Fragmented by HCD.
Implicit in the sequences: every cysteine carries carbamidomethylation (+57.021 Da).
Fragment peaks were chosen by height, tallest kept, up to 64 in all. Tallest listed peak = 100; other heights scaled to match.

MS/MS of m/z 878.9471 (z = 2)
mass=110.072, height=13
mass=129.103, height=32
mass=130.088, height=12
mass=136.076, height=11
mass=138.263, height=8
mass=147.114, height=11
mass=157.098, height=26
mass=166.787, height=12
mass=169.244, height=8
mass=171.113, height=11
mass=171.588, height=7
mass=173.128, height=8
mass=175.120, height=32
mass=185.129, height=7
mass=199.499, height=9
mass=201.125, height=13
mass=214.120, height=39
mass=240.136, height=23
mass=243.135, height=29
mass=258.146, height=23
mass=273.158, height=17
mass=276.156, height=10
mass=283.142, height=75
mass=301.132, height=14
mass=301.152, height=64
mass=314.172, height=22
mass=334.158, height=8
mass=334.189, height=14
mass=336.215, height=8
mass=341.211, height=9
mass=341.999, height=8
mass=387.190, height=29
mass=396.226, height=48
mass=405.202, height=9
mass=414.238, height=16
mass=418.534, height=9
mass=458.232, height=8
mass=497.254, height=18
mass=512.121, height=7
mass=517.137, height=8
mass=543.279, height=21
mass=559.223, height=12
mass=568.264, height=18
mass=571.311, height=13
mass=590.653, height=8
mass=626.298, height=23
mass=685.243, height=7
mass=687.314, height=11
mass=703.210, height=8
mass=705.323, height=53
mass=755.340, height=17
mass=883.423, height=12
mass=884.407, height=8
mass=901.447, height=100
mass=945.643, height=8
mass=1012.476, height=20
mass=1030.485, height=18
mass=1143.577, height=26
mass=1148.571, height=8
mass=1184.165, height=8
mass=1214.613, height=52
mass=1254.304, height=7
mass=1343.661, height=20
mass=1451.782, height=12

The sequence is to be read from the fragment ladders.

At charge 2+, a precursor m/z of 878.9471 gives a neutral mass of 1755.880 Da.

y ladder, starting at 19.018 for water plus a proton, read from the C-terminus:
y1 147.114: +128.096 = K
y2 276.156: +129.042 = E
y3 405.202: +129.046 = E
y4 568.264: +163.062 = Y
y5 705.323: +137.059 = H
y7 901.447: +196.124 = a gap, perhaps P + V
y8 1030.485: +129.038 = E
y9 1143.577: +113.092 = L/I
y10 1214.613: +71.036 = A
y11 1343.661: +129.048 = E
Intact peptide (MH+) less the final y ion: 413.23 = an open gap

b series read N-terminus first; origin at a proton (1.007):
b? 157.098: +156.091 = a gap, perhaps R, or G + V
b? 214.120: +57.022 = G
b? 301.152: +87.032 = S
b? 414.238: +113.086 = L/I
b? 543.279: +129.041 = E

The steps fix (156.091 Da)GSLEALE(196.124 Da)HYEEK, where a mass stands for residues that they leave open. L = Leu or Ile.

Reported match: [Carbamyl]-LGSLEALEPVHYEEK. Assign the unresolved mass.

[Carbamyl]-L accounts for the 156.091 gap (calc. 156.090).
PV accounts for the 196.124 gap (calc. 196.121).
The peptide's calculated mass is 1755.868 Da.

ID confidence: 99%
Fragment ions:
y1	147.114
y2	276.156
y3	405.202
y4	568.264
y5	705.323
y7	901.447
y8	1030.485
y9	1143.577
y10	1214.613
y11	1343.661
b1	157.098
b2	214.120
b3	301.152
b4	414.238
b5	543.279
y1-17	130.088
y2-18	258.146
y3-18	387.190
y5-18	687.314
y8-18	1012.476
b3-18	283.142
b4-18	396.226
a1	129.103
a3	273.158
int(SL-28)	173.128
int(AL)	185.129
int(SL)	201.125
int(LE)	243.135
int(HY)	301.132
int(LEA)	314.172
int(PVH)	334.189
int(PVHY)	497.254
int(PVHYE)	626.298
int(PVHYEE)	755.340
H immonium	110.072
Y immonium	136.076